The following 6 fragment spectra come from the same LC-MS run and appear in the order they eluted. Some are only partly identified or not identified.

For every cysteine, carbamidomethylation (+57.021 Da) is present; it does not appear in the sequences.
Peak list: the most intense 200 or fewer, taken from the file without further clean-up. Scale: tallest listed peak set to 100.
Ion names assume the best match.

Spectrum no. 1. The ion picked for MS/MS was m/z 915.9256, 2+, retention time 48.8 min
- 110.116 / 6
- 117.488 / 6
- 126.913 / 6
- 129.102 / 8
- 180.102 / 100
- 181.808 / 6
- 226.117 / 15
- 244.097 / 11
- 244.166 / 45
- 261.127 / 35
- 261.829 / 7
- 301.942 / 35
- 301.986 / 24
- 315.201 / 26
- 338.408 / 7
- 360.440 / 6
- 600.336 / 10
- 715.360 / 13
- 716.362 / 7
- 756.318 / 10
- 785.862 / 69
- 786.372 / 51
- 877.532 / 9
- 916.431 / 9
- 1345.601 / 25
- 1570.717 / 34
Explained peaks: 129.102 y1-H2O+ | 226.117 int(PQ) | 244.166 y2+ | 261.127 b2+ | 315.201 y3+ | 600.336 y6+ | 715.360 y7+ | 716.362 y7+ isotope | 785.862 y15++ | 1345.601 y13+ | 1570.717 y15+
Call: IM(+15.99)PQGEDDTIN(+0.98)GEVAPK, 0.90
Share of listed intensity explained: 50%
Observed mass: 1829.837 Da

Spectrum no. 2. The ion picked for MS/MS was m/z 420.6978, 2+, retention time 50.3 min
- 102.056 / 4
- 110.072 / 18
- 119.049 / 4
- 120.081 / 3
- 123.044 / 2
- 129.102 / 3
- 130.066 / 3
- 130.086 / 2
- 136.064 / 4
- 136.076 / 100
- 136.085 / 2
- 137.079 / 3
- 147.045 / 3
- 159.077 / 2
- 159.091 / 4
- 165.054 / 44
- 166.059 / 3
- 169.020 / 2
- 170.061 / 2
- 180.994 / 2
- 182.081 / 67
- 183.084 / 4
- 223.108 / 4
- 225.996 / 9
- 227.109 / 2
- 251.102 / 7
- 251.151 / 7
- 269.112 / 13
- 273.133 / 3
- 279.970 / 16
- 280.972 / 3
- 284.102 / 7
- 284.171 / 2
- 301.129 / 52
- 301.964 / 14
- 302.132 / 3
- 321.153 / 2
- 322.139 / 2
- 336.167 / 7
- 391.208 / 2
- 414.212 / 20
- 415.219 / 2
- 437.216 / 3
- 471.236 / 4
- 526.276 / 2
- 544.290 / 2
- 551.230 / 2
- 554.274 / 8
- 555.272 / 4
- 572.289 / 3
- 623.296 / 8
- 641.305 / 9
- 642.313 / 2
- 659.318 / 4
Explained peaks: 110.072 immonium H | 136.076 immonium Y | 137.079 immonium Y isotope | 159.077 int(GT) | 182.081 y1+ | 183.084 y1+ isotope | 251.102 y2-H2O+ | 251.151 int(HL) | 269.112 y2+ | 273.133 a2+ | 301.129 b2+ | 302.132 b2+ isotope | 321.153 b6-H2O++ | 414.212 b3+ | 415.219 b3+ isotope | 471.236 b4+ | 544.290 a5+ | 554.274 b5-H2O+ | 555.272 b5-H2O+ isotope | 572.289 b5+ | 641.305 b6-H2O+ | 642.313 b6-H2O+ isotope | 659.318 b6+
Call: YHLGTSY, 0.95
Share of listed intensity explained: 67%
Observed mass: 839.381 Da

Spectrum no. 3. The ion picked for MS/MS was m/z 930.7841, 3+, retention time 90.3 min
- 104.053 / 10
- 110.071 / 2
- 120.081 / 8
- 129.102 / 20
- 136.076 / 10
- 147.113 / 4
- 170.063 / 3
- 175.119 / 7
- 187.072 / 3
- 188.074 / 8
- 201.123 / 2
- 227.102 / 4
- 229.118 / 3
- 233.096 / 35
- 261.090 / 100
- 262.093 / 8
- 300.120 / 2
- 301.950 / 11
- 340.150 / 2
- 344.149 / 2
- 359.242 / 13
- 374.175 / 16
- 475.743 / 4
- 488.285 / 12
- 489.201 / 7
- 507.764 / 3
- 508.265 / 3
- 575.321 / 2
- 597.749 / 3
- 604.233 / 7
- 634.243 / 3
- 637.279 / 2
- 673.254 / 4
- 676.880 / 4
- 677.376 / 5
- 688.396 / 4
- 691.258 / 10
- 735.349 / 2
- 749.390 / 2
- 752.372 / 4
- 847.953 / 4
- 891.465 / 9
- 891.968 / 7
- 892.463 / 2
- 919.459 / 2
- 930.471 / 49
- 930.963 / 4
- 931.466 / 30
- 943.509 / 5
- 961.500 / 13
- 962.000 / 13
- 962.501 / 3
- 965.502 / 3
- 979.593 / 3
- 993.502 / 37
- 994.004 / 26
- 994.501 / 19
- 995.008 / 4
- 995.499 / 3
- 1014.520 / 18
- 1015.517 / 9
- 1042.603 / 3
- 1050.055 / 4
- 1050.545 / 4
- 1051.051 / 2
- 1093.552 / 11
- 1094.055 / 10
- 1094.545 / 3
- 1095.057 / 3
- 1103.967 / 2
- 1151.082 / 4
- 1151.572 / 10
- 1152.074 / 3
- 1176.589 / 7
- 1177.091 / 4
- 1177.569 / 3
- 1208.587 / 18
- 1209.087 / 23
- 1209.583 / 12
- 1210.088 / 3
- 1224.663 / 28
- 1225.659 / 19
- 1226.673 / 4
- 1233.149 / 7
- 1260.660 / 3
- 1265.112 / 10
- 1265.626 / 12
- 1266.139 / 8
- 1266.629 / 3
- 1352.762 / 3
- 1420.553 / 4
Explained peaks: 104.053 immonium M | 175.119 y1+ | 187.072 int(GE) | 201.123 int(SI) | 229.118 int(ID) | 233.096 a2+ | 261.090 b2+ | 262.093 b2+ isotope | 359.242 y3+ | 374.175 b3+ | 489.201 b4+ | 507.764 y9++ | 508.265 y9++ isotope | 575.321 y5+ | 604.233 b5+ | 673.254 b6-H2O+ | 676.880 y12++ | 677.376 y12++ isotope | 688.396 y6+ | 691.258 b6+ | 847.953 y16++ | 891.465 y17++ | 891.968 y17++ isotope | 892.463 y17++ 2nd isotope | 961.500 y19-CH4SO++ | 962.000 y19-CH4SO++ isotope | 962.501 y19-CH4SO++ 2nd isotope | 993.502 y19++ | 994.004 y19++ isotope | 994.501 y19++ 2nd isotope | 995.008 y19++ 3rd isotope | 1014.520 y9+ | 1015.517 y9+ isotope | 1050.055 y20++ | 1093.552 y21++ | 1094.055 y21++ isotope | 1151.082 y22++ | 1176.589 y23-CH4SO++ | 1177.091 y23-CH4SO++ isotope | 1208.587 y23++ | 1209.087 y23++ isotope | 1209.583 y23++ 2nd isotope | 1210.088 y23++ 3rd isotope | 1224.663 y11+ | 1225.659 y11+ isotope | 1226.673 y11+ 2nd isotope | 1265.112 y24++ | 1352.762 y12+
Call: MEIDDSIGM(+15.99)SGEGVKPLPNDITDALR selected as M+1, 0.99
Share of listed intensity explained: 67%
Observed mass: 2789.330 Da (M+1 peak)

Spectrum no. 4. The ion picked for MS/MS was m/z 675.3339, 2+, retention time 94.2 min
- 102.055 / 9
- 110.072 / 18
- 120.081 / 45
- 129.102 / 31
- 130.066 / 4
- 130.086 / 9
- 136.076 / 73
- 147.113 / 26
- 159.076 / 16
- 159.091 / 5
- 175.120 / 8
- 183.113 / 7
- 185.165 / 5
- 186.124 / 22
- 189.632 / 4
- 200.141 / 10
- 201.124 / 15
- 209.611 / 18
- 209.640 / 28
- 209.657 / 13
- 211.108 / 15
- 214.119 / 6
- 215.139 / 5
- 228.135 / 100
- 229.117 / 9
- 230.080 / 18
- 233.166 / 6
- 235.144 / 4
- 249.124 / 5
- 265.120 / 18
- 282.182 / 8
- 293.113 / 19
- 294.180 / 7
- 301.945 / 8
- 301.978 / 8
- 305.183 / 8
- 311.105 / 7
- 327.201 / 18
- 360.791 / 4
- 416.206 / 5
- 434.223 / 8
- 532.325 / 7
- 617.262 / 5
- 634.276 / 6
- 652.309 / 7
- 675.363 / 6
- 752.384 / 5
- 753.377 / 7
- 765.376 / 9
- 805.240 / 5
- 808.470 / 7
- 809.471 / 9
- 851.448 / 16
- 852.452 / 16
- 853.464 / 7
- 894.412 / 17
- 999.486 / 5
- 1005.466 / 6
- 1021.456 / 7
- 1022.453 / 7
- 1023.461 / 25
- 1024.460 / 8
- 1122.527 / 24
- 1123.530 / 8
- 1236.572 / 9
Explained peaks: 102.055 immonium E | 129.102 y1-H2O+ | 130.086 y1-NH3+ | 147.113 y1+ | 159.091 immonium W | 200.141 a2+ | 201.124 y2-NH3+ | 211.108 b2-NH3+ | 228.135 b2+ | 305.183 y3+ | 327.201 b3+ | 434.223 y4+ | 634.276 y5-H2O+ | 765.376 y6+ | 894.412 y7+ | 1023.461 y8+ | 1024.460 y8+ isotope | 1122.527 y9+ | 1123.530 y9+ isotope | 1236.572 y10+
Call: INVEELW(+31.99)ESAK, 0.90
Share of listed intensity explained: 41%
Observed mass: 1348.653 Da

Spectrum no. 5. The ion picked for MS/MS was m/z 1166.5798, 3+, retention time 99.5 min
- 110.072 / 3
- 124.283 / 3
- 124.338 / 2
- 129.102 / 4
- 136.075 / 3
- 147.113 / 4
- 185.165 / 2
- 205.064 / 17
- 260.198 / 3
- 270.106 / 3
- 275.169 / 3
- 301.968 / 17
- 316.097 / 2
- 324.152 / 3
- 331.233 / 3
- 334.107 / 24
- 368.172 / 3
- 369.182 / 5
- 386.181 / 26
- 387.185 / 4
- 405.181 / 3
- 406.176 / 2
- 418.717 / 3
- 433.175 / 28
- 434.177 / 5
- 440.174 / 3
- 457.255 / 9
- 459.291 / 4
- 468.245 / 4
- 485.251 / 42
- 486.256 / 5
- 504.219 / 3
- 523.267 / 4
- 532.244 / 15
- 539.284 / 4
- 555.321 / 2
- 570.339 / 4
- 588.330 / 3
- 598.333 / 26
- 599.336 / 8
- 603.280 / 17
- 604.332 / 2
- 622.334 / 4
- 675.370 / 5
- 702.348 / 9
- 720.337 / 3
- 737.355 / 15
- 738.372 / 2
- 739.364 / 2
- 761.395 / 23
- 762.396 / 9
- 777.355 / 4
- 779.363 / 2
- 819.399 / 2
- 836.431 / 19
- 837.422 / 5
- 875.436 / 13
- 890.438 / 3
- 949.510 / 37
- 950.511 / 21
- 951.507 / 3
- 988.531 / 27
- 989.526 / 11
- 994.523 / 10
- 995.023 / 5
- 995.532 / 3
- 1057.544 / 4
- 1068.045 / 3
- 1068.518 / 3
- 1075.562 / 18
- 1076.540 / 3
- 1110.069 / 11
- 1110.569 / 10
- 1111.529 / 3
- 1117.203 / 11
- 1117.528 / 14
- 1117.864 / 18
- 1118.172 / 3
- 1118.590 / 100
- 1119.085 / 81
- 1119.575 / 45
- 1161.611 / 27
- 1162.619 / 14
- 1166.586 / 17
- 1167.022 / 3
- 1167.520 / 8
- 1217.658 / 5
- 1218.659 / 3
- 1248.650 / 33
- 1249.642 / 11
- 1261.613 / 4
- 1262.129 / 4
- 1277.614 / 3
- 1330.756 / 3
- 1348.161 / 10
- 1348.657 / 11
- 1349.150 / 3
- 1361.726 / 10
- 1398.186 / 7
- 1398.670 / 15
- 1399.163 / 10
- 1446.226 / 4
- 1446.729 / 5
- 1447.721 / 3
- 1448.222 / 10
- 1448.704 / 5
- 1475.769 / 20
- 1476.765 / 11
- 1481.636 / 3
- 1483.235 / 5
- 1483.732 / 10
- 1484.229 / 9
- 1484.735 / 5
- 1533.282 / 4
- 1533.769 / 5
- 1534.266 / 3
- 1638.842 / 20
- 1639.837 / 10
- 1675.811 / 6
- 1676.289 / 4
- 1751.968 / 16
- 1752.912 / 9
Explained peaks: 110.072 immonium H | 129.102 y1-H2O+ | 147.113 y1+ | 205.064 b2+ | 270.106 b3-CH4SO+ | 316.097 b3-H2O+ | 334.107 b3+ | 387.185 int(GTEV) | 405.181 a4+ | 433.175 b4+ | 434.177 b4+ isotope | 468.245 b5-CH4SO+ | 532.244 b5+ | 539.284 b6-CH4SO+ | 603.280 b6+ | 604.332 y6+ | 675.370 y7+ | 702.348 b7+ | 1217.658 y13+ | 1218.659 y13+ isotope | 1330.756 y14+ | 1348.161 y28++ | 1348.657 y28++ isotope | 1349.150 y28++ 2nd isotope | 1398.670 y29++ | 1399.163 y29++ isotope | 1448.222 y30++ | 1483.732 y31++ | 1484.229 y31++ isotope | 1484.735 y31++ 2nd isotope | 1533.282 y32++ | 1675.811 y35++ | 1676.289 b35++
Call: M(+15.99)GEVVAVTGDGTN(+0.98)DAPALHEADIGLAMGIAGTEVAK, 0.65 / M(+15.99)GEVVAVTGDGTNDAPALHEADIGLAMGIAGTEVAK selected as M+1, 0.25
Observed mass: 3496.718 Da

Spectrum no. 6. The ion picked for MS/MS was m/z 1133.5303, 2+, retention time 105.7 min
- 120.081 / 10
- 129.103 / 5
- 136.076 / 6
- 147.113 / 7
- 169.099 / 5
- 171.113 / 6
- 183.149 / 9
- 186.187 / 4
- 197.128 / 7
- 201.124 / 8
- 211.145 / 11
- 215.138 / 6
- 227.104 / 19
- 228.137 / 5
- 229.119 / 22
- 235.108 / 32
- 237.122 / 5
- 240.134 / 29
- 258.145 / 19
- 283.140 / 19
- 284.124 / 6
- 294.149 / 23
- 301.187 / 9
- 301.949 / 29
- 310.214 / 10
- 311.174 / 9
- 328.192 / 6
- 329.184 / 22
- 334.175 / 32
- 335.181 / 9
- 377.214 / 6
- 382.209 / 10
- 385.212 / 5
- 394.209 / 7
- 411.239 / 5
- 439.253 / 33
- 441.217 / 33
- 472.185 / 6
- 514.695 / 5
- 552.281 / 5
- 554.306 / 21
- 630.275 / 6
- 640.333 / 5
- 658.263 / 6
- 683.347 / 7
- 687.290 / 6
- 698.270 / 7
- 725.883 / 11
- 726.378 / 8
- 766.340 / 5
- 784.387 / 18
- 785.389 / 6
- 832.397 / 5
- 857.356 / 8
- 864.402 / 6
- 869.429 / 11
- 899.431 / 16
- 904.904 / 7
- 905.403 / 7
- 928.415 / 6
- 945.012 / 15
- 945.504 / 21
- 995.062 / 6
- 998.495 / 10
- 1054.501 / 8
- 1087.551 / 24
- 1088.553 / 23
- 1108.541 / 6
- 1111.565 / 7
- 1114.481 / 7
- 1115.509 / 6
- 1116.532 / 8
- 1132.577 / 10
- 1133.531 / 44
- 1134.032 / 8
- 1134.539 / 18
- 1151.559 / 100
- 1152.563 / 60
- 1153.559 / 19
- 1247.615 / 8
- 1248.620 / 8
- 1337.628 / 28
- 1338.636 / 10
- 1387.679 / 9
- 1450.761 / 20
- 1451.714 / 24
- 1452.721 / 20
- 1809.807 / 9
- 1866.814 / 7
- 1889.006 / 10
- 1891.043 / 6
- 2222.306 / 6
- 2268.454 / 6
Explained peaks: 120.081 immonium F | 129.103 y1-H2O+ | 147.113 y1+ | 240.134 b3-H2O+ | 258.145 b3+ | 283.140 int(PGQ) | 284.124 int(GPE) | 294.149 y2+ | 301.187 a4+ | 311.174 b4-H2O+ | 329.184 b4+ | 382.209 b5-H2O+ | 441.217 y3+ | 472.185 int(PEMN) | 554.306 y4+ | 658.263 int(PEMNW) | 683.347 b8+ | 869.429 y6+ | 904.904 y14++ | 905.403 y14++ isotope | 928.415 b10+ | 1054.501 y8+ | 1114.481 b11+ | 1151.559 y9+ | 1152.563 y9+ isotope | 1153.559 y9+ 2nd isotope | 1337.628 y10+ | 1338.636 y10+ isotope | 1387.679 y11-CH4SO+
Call: GTVAAGPEMNWPGQWELFM(+15.99)K selected as M+1, 0.95
Share of listed intensity explained: 41%
Observed mass: 2265.046 Da (M+1 peak)

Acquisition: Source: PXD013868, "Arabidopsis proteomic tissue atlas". Sample: Arabidopsis thaliana. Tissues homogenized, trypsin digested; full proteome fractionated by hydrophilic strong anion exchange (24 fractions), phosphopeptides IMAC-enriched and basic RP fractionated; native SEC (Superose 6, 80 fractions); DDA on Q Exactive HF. Conditions of this sample: strain: Columbia-0; genotype: wild type. The proteins had been digested by trypsin. Fragmentation: HCD; instrument: Q Exactive HF.